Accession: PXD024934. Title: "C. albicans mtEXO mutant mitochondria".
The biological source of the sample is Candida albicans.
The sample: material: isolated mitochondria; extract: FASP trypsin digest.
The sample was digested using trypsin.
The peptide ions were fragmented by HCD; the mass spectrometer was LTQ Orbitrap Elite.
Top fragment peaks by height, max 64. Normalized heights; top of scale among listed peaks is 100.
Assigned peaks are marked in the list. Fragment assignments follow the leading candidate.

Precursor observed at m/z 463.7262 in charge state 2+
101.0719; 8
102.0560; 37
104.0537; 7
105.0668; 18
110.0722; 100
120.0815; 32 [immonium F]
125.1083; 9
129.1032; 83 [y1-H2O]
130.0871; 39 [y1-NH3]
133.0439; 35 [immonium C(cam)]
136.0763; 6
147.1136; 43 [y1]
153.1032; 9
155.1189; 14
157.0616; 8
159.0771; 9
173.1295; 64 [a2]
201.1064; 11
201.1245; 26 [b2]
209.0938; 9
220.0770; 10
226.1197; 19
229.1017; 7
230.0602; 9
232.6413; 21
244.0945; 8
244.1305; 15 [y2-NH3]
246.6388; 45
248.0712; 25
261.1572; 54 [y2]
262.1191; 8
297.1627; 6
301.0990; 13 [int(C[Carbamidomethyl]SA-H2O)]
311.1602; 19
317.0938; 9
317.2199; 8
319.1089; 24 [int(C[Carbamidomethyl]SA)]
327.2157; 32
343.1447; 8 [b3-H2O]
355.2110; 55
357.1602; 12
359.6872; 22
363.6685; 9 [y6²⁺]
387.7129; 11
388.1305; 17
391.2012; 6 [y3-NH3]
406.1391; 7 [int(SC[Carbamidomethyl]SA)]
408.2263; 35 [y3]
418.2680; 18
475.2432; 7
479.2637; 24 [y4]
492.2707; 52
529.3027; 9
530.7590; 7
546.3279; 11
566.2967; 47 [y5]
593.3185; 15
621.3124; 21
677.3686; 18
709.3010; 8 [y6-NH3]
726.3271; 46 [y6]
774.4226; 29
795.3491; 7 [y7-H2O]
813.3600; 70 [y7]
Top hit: LSC[Carbamidomethyl]SAFNK (99%)
Elemental formula: C39H63N11O13S
Theoretical neutral mass: 925.4328 Da
Error: +5.5 ppm
Explained intensity: 47%
From protein: Ecm33p (ECM33, A0A1D8PCY4)
Position in protein: 334-341
Species: Candida albicans
Precursor neutral mass: 925.438 Da